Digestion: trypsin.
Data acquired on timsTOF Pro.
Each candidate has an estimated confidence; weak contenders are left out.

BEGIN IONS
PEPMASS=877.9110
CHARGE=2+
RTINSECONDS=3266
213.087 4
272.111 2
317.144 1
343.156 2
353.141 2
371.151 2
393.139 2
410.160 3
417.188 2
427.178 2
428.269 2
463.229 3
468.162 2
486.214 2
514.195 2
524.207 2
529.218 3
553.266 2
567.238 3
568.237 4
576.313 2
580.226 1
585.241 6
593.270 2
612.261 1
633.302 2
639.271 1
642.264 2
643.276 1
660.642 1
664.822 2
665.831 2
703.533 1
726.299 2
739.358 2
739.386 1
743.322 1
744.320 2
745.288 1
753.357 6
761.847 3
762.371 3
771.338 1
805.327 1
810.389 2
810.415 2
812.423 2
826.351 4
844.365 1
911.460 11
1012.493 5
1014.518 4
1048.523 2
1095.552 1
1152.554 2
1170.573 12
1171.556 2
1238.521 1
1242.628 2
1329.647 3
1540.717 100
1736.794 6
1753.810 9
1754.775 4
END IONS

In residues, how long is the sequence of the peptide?
A total of 17 residues.

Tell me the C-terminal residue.
Lysine [K].

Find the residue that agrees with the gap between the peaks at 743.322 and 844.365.
With a residue mass of 101.048, threonine (T) matches the gap of 101.043.

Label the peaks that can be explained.
y4 = 463.229, y5 +L = 576.313, y6 +Y = 739.386, y7 +A = 810.415, y8 +T = 911.460, y9 +T = 1012.493, y11 +GT = 1170.573, y13²⁺ +SA = 664.822, y15 +PD = 1540.717, b4 = 427.178, b6 +SA = 585.241, b7 +G = 642.264, b8 +T = 743.322, b9 +T = 844.365, y10-H2O = 1095.552, y11-H2O = 1152.554, y15-H2O²⁺ = 761.847, b6-H2O = 567.238, b9-H2O = 826.351, int(PD) = 213.087, int(SAGT) = 317.144, int(PDSA) = 371.151, int(PDSAGT) = 529.218

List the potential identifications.
DVPDSAGTTTAYLC(+57.02)GVK (secure)

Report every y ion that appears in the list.
y4, y5, y6, y7, y8, y9, y11, y13 and y15.